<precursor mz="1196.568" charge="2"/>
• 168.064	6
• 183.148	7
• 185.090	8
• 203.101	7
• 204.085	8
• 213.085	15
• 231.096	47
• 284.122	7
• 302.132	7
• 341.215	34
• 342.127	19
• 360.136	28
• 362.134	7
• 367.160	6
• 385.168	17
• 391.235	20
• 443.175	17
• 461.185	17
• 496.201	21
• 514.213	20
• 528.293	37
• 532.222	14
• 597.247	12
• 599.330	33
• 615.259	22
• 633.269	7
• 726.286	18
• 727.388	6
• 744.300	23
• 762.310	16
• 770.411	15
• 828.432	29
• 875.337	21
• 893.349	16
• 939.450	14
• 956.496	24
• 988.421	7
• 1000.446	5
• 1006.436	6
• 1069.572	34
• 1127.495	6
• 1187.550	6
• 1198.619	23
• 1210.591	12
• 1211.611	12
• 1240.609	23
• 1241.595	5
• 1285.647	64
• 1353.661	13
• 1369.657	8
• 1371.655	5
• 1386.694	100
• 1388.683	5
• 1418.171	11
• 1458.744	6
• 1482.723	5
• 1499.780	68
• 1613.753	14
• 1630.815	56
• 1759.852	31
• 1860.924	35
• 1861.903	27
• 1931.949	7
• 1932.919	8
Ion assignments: {"203.101": "a2+", "213.085": "b2-H2O+", "231.096": "b2+", "284.122": "internal ETA-H2O", "302.132": "internal ETA", "342.127": "b3-H2O+", "360.136": "b3+", "362.134": "internal TEM", "391.235": "y3+", "443.175": "b4-H2O+", "461.185": "b4+", "514.213": "b5-H2O+", "528.293": "y4+", "532.222": "b5+", "599.330": "y5+", "615.259": "b6-H2O+", "633.269": "b6+", "727.388": "y6+", "744.300": "b7-H2O+", "762.310": "b7+", "828.432": "y7+", "875.337": "b8-H2O+", "893.349": "b8+", "956.496": "y8+", "988.421": "b9-H2O+", "1006.436": "b9+", "1069.572": "y9+", "1187.550": "p-H2O++", "1198.619": "y10+", "1285.647": "y11+", "1386.694": "y12+", "1499.780": "y13+", "1630.815": "y14+", "1759.852": "y15+", "1860.924": "y16+", "1931.949": "y17+"}
Best hit: TEETATEMLTSELQTQAHMIK (confidence 99%)
Chemical formula: C99H166N26O38S2
Calculated monoisotopic mass: 2391.1298 Da
Intensity explained: 73%
Backbone bonds with an ion: 17 of 20
Precursor neutral mass: 2391.121 Da
Order not shown by the fragments: T1-E2, M19-K21

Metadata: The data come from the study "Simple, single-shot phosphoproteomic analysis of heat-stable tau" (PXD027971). The study covers Macaca mulatta and Rattus norvegicus. Recorded for this sample: material: dorsolateral prefrontal cortex; time: 25.3 years of age; age group: aged; extract: heat-stable fraction, total lysate (unenriched). Protein cleavage by trypsin. The instrument was Q Exactive.